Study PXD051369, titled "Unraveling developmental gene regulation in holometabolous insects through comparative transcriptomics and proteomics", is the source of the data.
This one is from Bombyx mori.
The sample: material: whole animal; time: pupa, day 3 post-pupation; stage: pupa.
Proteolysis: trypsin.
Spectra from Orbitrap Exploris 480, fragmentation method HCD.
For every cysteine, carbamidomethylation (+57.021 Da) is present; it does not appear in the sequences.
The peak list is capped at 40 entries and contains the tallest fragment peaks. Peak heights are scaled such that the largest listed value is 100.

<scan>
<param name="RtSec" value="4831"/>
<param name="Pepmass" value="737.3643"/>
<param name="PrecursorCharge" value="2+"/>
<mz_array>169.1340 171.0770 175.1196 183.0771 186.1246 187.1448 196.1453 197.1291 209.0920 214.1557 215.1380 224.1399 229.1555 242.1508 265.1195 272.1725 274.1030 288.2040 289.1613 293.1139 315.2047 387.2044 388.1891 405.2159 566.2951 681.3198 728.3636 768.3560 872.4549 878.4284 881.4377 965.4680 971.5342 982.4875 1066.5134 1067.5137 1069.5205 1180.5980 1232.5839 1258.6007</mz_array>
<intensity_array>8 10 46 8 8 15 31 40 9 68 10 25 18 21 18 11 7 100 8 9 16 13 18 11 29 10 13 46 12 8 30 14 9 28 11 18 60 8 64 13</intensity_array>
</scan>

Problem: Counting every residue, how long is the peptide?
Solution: Residue count: 12.

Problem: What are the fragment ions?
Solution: y1 = 175.1196, y2 = 288.2040, y4 = 566.2951, y5 = 681.3198, y6 = 768.3560, y7 = 881.4377, y8 = 982.4875, y9 = 1069.5205, y10 = 1232.5839, b2 = 242.1508, b3 = 405.2159, y8-17 = 965.4680, b2-18 = 224.1399, b3-18 = 387.2044, b3-17 = 388.1891, a2 = 214.1557, precursor-18(2+) = 728.3636, int(TL-28) = 187.1448, int(TL-18) = 197.1291, int(TL) = 215.1380

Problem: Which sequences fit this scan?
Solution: QLYSTLSDYDIR
Match confidence: 0.99
Lower-ranked matches: none found

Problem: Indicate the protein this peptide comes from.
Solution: Casein kinase II subunit alpha (692502, A0A8R2C7Z9), residues 151 to 162 (other genes whose proteins hold it: 1).

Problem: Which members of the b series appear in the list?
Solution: b2 and b3.

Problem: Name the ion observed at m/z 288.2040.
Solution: Assignment for m/z 288.2040: y2, i.e. the last 2 residues (IR), charge 1+.

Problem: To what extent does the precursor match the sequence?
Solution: The mass error is -0.5 ppm, as the calculated m/z is 737.3646.